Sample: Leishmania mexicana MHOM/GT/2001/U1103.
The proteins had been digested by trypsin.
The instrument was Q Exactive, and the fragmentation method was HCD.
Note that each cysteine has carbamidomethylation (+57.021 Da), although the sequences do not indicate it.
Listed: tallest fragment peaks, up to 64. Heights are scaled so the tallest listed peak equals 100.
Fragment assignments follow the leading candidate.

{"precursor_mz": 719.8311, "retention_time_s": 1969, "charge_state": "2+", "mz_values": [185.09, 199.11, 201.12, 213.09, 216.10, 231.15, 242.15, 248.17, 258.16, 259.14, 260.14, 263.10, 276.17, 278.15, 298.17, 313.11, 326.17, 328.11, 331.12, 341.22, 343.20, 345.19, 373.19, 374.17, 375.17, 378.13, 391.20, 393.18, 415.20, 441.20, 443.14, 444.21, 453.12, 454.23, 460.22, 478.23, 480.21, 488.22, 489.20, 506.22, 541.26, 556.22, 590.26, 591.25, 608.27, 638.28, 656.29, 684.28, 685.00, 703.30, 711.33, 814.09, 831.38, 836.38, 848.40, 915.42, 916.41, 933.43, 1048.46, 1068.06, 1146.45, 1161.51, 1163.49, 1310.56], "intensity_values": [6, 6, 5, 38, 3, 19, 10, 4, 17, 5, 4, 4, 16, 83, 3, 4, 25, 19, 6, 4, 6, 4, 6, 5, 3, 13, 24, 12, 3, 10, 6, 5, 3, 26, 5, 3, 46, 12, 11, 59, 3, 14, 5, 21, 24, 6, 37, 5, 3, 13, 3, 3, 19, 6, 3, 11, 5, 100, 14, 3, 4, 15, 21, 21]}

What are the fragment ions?
- 185.09: int(DP-CO)
- 213.09: int(DP)
- 216.10: int(QS)
- 242.15: int(LQ)
- 248.17: a2+
- 258.16: b2-H2O+
- 259.14: b2-NH3+
- 260.14: y2-H2O+
- 263.10: int(FD)
- 276.17: b2+
- 278.15: y2+
- 313.11: int(QSD-H2O)
- 326.17: int(PDL)
- 328.11: int(DDP)
- 331.12: int(QSD)
- 373.19: b3-H2O+
- 374.17: b3-NH3+
- 375.17: y3-H2O+
- 378.13: int(FDD)
- 391.20: b3+
- 393.18: y3+
- 441.20: int(DPDL)
- 443.14: int(DDPD)
- 444.21: int(DLQS)
- 454.23: int(PDLQ)
- 478.23: a4+
- 480.21: y4+
- 488.22: b4-H2O+
- 489.20: b4-NH3+
- 506.22: b4+
- 541.26: int(PDLQS)
- 590.26: y5-H2O+
- 591.25: y5-NH3+
- 608.27: y5+
- 656.29: int(PDLQSD)
- 711.33: parent-NH3++
- 831.38: b7+
- 836.38: y7+
- 915.42: y8-H2O+
- 916.41: y8-NH3+
- 933.43: y8+
- 1048.46: y9+
- 1146.45: y10-NH3+
- 1161.51: b10+
- 1163.49: y10+
- 1310.56: y11+

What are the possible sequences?
KFDDPDLQSDMK
Conf.: 99%

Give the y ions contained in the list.
y2, y3, y4, y5, y7, y8, y9, y10 and y11.